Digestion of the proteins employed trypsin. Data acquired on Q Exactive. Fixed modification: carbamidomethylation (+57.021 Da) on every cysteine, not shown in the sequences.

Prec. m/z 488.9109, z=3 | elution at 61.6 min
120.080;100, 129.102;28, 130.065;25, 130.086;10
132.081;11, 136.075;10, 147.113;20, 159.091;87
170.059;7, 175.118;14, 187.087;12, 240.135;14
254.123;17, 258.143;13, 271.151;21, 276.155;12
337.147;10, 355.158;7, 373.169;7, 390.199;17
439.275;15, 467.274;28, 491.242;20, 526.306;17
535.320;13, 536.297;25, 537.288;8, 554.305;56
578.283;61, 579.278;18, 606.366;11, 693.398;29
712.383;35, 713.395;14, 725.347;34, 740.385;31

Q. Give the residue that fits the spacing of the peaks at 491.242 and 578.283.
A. The spacing of 87.041 matches serine (S), whose residue mass is 87.032.

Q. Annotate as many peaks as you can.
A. immonium F (120.08); y1-18 (129.10); y1-17 (130.09); y1 (147.11); immonium W (159.09); y3-17^2+ (187.09); b2-17 (254.12); y2-18 (258.14); b2 (271.15); y2 (276.16); y3-17 (373.17); y3 (390.20); a4 (439.28); b4 (467.27); y4 (491.24); b5-18 (536.30); b5 (554.31); y5 (578.28); y6 (725.35); b6 (740.39)

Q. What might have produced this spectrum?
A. NRPVSWFSTNEK (confidence 99%)

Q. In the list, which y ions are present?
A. y1, y2, y3, y4, y5 and y6.

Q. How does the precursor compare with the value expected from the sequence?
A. Expected m/z 488.9125; deviation -3.3 ppm.

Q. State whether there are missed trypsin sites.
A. It has none.